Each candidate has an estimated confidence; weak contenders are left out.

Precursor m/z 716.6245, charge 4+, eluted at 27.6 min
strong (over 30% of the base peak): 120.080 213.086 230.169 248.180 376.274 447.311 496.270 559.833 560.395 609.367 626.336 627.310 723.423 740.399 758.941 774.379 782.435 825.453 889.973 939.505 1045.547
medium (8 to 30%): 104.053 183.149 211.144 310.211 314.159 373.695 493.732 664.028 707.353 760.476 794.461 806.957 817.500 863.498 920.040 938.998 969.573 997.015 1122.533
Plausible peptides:
1. (tmt)-EHMFPDVEGLK(tmt)GPFTC(cam)LNSAR (fairly high)
Elemental formula: C121[13C]8H201N31[15N]2O36S2
Share of listed intensity explained: 48%
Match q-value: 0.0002
Protein: glutaryl-CoA dehydrogenase (ETF) (CTHT_0016680, G0S2B8)
Protein positions: 266-286
Species: Chaetomium thermophilum
Neutral mass: 2862.469 Da
Order not fixed by the main ion series: E1-H2, G9-L10, G12-R21
Fragment matches: 1122.533 [y10], 740.399 [y11++], 825.453 [y13++], 889.973 [y14++], 939.505 [y15++], 997.015 [y16++], 1045.547 [y17++], 496.270 [b2], 627.310 [b3], 314.159 [b3++], 774.379 [b4], 493.732 [b6++], 213.086 [internal-PD], 104.053 [imm M], 120.080 [imm F], 230.169 [tag ion]

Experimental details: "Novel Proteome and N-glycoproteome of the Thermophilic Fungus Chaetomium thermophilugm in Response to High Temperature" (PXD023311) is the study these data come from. Biological source: Thermochaetoides thermophila. Conditions of this sample: strain: CGMCC 3.17990; material: mycelium; medium: CCM medium; time: 3 days growth; temperature: 30, 50 and 55 °C mixed in one TMT set; fraction: 14. The proteins had been digested by trypsin. For these measurements the instrument was Q Exactive Plus and fragmentation was done by HCD.